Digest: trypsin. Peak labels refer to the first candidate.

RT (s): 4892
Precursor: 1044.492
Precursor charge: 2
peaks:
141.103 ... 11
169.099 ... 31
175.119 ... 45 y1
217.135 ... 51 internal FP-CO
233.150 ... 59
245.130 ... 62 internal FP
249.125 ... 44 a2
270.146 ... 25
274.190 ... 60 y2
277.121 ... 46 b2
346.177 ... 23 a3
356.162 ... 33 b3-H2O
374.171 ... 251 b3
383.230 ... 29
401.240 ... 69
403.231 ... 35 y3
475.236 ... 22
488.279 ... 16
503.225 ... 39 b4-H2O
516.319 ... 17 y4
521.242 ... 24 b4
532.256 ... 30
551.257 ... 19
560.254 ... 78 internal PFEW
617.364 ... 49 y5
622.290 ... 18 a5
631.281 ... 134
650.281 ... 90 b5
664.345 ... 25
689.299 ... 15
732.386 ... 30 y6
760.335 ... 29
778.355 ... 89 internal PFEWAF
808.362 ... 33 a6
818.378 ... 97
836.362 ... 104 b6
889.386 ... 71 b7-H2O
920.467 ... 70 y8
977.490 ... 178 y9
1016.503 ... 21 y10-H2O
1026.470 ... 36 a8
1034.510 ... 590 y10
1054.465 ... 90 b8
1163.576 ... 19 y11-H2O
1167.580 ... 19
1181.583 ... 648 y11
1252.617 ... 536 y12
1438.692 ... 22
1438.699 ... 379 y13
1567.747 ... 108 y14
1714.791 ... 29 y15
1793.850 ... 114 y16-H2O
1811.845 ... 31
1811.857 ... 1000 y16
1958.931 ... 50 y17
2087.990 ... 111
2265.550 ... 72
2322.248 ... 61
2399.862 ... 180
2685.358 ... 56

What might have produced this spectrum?
EFPFEWAFGGTSDTLEVR
Confidence: confident, 99%

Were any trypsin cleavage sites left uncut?
No missed cleavages.

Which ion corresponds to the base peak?
Ion: y16. m/z: 1811.857. Corresponds to the last 16 residues (PFEWAFGGTSDTLEVR), charge 1+.